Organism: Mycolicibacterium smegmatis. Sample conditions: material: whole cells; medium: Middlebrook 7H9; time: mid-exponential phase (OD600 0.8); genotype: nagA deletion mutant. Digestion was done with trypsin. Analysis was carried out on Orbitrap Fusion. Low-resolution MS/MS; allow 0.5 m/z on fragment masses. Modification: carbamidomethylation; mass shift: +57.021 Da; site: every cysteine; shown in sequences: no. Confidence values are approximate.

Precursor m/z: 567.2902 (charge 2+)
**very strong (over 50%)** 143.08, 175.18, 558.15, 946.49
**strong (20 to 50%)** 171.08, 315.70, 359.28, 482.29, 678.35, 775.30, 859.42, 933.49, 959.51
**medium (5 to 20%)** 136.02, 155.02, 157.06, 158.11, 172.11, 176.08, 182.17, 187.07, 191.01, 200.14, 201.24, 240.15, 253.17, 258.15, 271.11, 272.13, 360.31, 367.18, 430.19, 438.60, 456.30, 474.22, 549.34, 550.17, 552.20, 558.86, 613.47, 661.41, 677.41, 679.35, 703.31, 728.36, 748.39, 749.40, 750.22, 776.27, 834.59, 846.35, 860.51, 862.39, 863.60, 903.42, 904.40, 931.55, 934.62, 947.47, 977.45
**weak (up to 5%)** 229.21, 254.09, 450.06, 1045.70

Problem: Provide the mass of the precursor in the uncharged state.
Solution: Using (m/z − 1.00728) × 2, the mass is 1132.566 Da.

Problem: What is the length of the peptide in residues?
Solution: 10 residues.

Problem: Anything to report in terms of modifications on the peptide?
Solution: Negative.

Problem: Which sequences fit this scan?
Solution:
1. AVSMDRDALR [99%]

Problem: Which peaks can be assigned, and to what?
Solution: [(143.08, "a2"), (157.06, "y1-18"), (158.11, "y1-17"), (171.08, "b2"), (175.18, "y1"), (240.15, "b3-18"), (258.15, "b3"), (271.11, "y2-17"), (315.70, "y5^2"), (359.28, "y3"), (360.31, "y3 M+1"), (438.60, "y7^2"), (456.30, "y4-18"), (474.22, "y4"), (482.29, "y8^2"), (558.15, "prec-18^2"), (728.36, "y6-17"), (775.30, "b7"), (776.27, "b7 M+1"), (846.35, "b8"), (859.42, "y7-17"), (860.51, "y7-17 M+1"), (959.51, "b9")]

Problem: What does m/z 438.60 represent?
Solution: The peak at m/z 438.60 is the ion y7^2, which here means the last 7 residues (MDRDALR), charge 2+.

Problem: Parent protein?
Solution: CRP-like cAMP-activated global transcriptional regulator (MSMEI_6029, I7GFH6), residues 101 to 110.

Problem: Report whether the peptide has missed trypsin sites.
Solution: Missed cleavage count: 1; located after R6.

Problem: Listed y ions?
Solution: y1, y3, y4, y5, y7 and y8.